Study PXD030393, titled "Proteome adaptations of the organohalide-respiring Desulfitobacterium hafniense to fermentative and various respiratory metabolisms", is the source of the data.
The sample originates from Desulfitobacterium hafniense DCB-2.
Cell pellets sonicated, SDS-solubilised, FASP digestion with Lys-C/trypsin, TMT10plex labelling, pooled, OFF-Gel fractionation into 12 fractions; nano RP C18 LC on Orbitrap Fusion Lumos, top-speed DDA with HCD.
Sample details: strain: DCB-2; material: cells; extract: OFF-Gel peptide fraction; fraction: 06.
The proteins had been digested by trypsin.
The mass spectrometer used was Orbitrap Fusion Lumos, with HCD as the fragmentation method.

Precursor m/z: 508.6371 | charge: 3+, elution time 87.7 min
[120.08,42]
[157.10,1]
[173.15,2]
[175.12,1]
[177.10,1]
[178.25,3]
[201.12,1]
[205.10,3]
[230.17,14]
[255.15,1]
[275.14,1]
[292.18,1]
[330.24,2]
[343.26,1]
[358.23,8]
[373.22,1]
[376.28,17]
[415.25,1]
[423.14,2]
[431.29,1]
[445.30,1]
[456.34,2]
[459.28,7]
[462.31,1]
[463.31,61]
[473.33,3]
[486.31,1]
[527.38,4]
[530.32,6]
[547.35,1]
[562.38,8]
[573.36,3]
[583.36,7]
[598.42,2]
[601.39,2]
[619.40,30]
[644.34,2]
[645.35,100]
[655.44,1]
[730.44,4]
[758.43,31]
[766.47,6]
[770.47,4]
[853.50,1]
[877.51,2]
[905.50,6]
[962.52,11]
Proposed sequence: (+229.16)-QTADIFGVSK(+229.16) (confidence 0.99)
Monoisotopic mass: 1522.8761 Da
Bonds covered: 9 of 9
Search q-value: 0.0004
Source protein: Sporulation transcriptional regulator SpoIIID (Dhaf_4764, B8FZ07)
Order taken from the database: none
Assignments: y1 at 376.28; y2 at 463.31; y3 at 562.38; y4 at 619.40; y5 at 766.47; b1 at 358.23; b2 at 459.28; b3 at 530.32; b4 at 645.35; b5 at 758.43; b6 at 905.50; b7 at 962.52; y2-H2O at 445.30; y4-H2O at 601.39; a1 at 330.24; a2 at 431.29; a5 at 730.44; a6 at 877.51; int. GV at 157.10; int. FG-CO at 177.10; int. FG at 205.10; immonium F at 120.08; intact tag at 230.17